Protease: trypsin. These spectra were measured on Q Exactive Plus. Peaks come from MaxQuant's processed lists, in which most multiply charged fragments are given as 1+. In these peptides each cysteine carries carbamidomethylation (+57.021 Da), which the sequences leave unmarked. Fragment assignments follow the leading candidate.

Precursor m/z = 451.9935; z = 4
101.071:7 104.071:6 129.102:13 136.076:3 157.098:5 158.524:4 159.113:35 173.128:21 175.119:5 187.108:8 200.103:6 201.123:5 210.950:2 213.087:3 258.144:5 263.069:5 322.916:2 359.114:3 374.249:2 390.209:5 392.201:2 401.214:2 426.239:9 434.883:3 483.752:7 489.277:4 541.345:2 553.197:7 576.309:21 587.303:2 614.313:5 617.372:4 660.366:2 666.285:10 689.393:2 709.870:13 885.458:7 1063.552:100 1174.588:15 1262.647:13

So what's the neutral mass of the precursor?
1803.945 Da, obtained as 4 × (m/z − 1.00728).

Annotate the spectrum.
175.119: y1+ +R; 374.249: y3+ +KA; 489.277: y4+ +D; 617.372: y5+ +K; 426.239: y7++ +AY; 483.752: y8++ +D; 1063.552: y9+ +P; 1262.647: y11+ +AQ; 709.870: y13++ +GV; 187.108: b2+ +SV; 1174.588: y10-NH3+; 587.303: y10-H2O++; 159.113: a2+; 129.102: int. GV-CO; 157.098: int. GV; 173.128: int. SL-CO; 200.103: int. AQ; 201.123: int. SL; 213.087: int. PD; 258.144: int. SLG; 101.071: Imm-Q; 136.076: Imm-Y

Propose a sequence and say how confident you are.
SVSLGVAQPDAYKDKAR [confident]

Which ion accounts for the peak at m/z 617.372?
m/z 617.372 represents y5+, namely the last 5 residues (KDKAR), charge 1+.

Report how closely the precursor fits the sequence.
Calculated m/z 451.9943 implies an error of -1.7 ppm.